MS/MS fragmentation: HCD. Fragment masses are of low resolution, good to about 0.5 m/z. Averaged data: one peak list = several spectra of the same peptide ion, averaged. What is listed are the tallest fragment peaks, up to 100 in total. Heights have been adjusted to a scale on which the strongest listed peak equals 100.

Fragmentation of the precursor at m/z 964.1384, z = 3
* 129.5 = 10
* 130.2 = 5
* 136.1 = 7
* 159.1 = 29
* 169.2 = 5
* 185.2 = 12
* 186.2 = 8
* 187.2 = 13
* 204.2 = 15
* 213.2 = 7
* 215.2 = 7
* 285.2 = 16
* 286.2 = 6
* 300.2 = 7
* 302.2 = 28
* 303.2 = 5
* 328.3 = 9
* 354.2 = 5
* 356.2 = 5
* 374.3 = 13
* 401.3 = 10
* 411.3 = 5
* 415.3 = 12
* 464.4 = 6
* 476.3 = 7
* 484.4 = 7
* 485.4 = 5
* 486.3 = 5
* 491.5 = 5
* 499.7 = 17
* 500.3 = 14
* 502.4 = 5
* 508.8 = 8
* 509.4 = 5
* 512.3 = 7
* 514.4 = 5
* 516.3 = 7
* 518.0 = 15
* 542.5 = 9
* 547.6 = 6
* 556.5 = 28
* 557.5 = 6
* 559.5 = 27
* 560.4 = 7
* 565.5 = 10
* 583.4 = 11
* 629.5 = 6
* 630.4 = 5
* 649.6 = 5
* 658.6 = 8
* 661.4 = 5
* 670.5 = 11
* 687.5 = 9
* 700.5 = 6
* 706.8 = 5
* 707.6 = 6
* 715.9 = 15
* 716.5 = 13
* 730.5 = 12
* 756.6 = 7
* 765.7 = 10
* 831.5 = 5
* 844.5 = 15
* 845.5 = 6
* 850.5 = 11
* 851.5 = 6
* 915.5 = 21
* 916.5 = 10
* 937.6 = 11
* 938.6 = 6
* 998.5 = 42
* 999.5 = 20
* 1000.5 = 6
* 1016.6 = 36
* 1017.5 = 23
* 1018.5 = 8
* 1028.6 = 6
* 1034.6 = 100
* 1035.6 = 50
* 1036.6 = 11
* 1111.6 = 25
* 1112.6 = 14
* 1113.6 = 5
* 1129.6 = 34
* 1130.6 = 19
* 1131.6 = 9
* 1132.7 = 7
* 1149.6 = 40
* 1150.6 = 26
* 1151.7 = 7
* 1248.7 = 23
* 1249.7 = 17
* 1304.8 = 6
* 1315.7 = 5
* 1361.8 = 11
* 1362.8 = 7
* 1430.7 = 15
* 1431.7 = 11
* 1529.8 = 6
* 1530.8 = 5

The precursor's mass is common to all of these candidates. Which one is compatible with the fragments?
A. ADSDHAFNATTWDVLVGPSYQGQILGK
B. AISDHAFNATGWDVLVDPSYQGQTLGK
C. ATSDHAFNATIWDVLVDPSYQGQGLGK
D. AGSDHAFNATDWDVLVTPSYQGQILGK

C, that is, ATSDHAFNATIWDVLVDPSYQGQGLGK.

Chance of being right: 99%
Marked peaks: 204.2 -> y2, 374.3 -> y4, 502.4 -> y5, 559.5 -> y6, 687.5 -> y7, 850.5 -> y8, 937.6 -> y9, 1034.6 -> y10, 518.0 -> y10^2, 1149.6 -> y11, 1248.7 -> y12, 1361.8 -> y13, 512.3 -> b5, 583.4 -> b6, 730.5 -> b7, 844.5 -> b8, 915.5 -> b9, 1016.6 -> b10, 508.8 -> b10^2, 1129.6 -> b11, 565.5 -> b11^2, 1315.7 -> b12, 1430.7 -> b13, 715.9 -> b13^2, 1529.8 -> b14, 765.7 -> b14^2, 130.2 -> y1-NH3, 187.2 -> y2-NH3, 542.5 -> y6-NH3, 670.5 -> y7-NH3, 998.5 -> b10-H2O, 1111.6 -> b11-H2O, 136.1 -> Y immonium, 159.1 -> W immonium, 560.4 -> y6 13C, 845.5 -> b8 13C, 851.5 -> y8 13C, 916.5 -> b9 13C, 938.6 -> y9 13C, 1035.6 -> y10 13C, 1130.6 -> b11 13C, 1150.6 -> y11 13C, 1249.7 -> y12 13C, 1362.8 -> y13 13C, 1431.7 -> b13 13C, 1530.8 -> b14 13C